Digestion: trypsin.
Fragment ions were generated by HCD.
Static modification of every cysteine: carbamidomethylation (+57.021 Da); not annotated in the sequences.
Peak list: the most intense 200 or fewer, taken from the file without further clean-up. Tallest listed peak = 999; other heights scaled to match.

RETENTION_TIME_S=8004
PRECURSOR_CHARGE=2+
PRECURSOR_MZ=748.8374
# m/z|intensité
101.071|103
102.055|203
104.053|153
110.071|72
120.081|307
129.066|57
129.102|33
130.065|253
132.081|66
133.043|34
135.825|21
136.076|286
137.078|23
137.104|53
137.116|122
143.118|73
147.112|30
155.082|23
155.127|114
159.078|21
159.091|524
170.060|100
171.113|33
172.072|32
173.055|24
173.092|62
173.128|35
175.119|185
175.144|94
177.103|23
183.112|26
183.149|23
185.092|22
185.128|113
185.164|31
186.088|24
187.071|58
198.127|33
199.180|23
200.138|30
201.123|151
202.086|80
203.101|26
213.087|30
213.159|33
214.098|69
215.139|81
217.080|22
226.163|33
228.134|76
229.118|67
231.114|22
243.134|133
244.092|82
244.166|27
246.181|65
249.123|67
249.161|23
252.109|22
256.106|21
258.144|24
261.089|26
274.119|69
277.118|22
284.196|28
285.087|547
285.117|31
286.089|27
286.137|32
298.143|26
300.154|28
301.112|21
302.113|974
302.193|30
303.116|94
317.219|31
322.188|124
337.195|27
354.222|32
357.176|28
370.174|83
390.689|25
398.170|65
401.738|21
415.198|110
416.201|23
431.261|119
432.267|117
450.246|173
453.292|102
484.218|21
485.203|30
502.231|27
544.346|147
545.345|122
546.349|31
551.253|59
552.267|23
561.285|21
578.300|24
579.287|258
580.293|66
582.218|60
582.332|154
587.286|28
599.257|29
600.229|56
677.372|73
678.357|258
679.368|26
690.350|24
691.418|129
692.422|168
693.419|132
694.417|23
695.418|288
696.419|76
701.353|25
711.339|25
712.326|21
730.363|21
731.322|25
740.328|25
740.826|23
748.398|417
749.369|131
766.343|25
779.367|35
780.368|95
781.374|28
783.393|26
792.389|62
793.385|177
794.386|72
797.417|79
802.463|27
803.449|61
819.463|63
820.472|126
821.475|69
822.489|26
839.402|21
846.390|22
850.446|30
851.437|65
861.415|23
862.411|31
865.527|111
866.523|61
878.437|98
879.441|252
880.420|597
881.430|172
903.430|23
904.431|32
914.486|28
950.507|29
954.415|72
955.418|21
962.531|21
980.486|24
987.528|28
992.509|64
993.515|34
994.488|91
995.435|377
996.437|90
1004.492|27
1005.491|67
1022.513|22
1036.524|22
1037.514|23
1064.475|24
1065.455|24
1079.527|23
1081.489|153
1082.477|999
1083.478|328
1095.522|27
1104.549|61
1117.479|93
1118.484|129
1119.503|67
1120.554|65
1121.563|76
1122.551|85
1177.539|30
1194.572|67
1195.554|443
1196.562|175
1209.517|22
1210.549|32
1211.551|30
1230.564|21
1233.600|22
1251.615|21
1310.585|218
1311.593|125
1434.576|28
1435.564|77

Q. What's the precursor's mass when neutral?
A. A neutral mass of 1495.660 Da follows from (m/z − 1.00728) × 2.

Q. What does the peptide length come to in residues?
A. 12 residues in total.

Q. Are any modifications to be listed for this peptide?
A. Yes. What should be reported: deamidation on Q9.

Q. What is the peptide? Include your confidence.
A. WDISDSDVQ(deam)QFR
Posterior probability: 95%

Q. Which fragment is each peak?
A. y1 175.119; y2 322.188; y3 450.246; y4 579.287; y5 678.357; y6 793.385; y7 880.420; y8 995.435; y9 1082.477; y10 1195.554; y11 1310.585; b2 302.113; b3 415.198; b4 502.231; y7-H2O 862.411; y9-NH3 1065.455; y10-H2O 1177.539; b4-H2O 484.218; a2 274.119; precursor-NH3 2+ 740.328; internal IS-CO 173.128; internal IS-H2O 183.112; internal IS 201.123; internal DI 229.118; internal VQ(deam)Q 357.176; Q immonium 101.071; F immonium 120.081; W immonium 159.091; b2 M+1 303.116; b3 M+1 416.201; y4 M+1 580.293; precursor-NH3 2+ M+1 740.826; y6 M+1 794.386; y7 M+1 881.430; y8 M+1 996.437; y9 M+1 1083.478; y10 M+1 1196.562; y11 M+1 1311.593

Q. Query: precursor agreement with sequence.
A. The calculated m/z is 748.8362, so the error is +1.5 ppm.

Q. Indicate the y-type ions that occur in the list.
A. y1, y2, y3, y4, y5, y6, y7, y8, y9, y10 and y11.

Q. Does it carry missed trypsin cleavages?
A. None present.

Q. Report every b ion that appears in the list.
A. b2, b3 and b4.